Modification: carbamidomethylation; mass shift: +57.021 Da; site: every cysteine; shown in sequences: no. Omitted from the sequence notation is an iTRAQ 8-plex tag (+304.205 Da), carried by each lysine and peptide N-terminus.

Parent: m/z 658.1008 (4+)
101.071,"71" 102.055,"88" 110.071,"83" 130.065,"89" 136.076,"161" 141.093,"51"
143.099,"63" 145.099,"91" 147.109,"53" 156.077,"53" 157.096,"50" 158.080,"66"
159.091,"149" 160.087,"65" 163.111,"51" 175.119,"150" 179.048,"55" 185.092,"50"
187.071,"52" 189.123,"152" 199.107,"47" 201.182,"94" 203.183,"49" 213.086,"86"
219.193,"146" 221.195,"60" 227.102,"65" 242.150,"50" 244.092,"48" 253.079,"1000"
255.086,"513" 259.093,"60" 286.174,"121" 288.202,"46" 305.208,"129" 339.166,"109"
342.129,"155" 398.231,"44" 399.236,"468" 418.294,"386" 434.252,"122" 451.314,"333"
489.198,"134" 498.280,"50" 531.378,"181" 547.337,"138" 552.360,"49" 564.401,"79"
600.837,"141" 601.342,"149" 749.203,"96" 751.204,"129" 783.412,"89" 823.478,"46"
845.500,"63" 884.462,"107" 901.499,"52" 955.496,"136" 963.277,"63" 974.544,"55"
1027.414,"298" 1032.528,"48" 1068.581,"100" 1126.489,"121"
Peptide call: ILQADEPEDFVLATGEVHSVR
Chance of being right: 99%
PTMs: only the fixed ones; Chemical formula: C109[13C]7H185N30[15N]O38; Calculated monoisotopic mass: 2628.3702 Da; Bonds covered: 10 of 20; Protein: GDP-mannose 4,6-dehydratase (C7M84_015328, A0A3R7M410); Taxon: Penaeus vannamei; Precursor neutral mass: 2628.374 Da; Residues the ladder does not order: Q3-D5, P7-V11, G15-V17, H18-V20
Annotated peaks: 175.119: y1 +R, 498.280: y4 +HSV, 783.412: y7 +GEV, 884.462: y8 +T, 955.496: y9 +A, 1068.581: y10 +L, 418.294: b1 +I, 531.378: b2 +L, 845.500: b5 +QAD, 974.544: b6 +E, 101.071: Q immonium, 102.055: E immonium, 110.071: H immonium

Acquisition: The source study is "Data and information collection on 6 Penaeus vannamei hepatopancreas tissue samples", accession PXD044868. Source species: Penaeus vannamei. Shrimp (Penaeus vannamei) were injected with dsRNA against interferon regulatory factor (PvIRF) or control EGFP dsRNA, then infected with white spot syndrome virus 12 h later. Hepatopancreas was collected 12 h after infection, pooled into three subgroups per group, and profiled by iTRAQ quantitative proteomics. Proteins were subjected to digestion with trypsin. Analysis was carried out on Q Exactive HF.